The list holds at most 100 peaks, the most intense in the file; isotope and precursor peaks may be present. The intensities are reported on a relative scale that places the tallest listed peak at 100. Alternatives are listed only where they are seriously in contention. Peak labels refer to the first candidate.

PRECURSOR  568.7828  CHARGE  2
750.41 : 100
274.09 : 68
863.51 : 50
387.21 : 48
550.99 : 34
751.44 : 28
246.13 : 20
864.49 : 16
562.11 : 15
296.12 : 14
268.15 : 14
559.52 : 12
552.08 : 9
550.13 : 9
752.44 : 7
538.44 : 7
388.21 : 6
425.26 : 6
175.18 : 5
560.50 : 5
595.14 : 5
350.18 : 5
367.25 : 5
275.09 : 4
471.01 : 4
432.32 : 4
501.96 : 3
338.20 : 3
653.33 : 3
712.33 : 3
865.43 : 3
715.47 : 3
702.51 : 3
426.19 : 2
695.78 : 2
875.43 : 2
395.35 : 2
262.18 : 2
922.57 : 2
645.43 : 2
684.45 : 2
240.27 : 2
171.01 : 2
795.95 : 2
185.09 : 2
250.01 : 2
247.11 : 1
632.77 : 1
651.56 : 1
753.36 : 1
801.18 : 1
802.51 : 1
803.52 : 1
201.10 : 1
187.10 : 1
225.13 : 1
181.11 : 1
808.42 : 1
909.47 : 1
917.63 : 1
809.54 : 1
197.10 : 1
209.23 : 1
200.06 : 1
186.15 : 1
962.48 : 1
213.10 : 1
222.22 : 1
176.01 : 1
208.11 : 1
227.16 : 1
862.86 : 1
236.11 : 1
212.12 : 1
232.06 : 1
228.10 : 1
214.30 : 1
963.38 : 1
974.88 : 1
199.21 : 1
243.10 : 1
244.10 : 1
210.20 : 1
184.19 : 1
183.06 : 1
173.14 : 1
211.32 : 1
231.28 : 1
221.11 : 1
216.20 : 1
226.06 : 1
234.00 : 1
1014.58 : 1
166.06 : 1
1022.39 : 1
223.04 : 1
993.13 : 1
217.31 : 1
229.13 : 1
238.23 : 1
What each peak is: 175.18 -> y1 +R, 425.26 -> y3 +YS, 538.44 -> y4 +I, 653.33 -> y5 +D, 750.41 -> y6 +P, 863.51 -> y7 +L, 432.32 -> y7++, 274.09 -> b2 +SE(cam), 387.21 -> b3 +L, 712.33 -> b6 +PDI, 875.43 -> b7 +Y, 246.13 -> a2, 559.52 -> p-H2O++, 388.21 -> b3 13C, 426.19 -> y3 13C, 751.44 -> y6 13C, 864.49 -> y7 13C
Suggested sequence: SE(cam)LPDIYSR - 65% / (cam)-SELPDIYSR - 10% / anything else - 25%

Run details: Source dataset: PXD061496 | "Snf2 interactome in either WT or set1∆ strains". This sample is of Saccharomyces cerevisiae origin. Conditions of this sample: material: Snf2-GFP affinity purification; extract: GFP nanobody pull-down, in-gel trypsin digest. The proteins underwent trypsin digestion. Instrument = Orbitrap Fusion. Fragment tolerance: 0.5 m/z.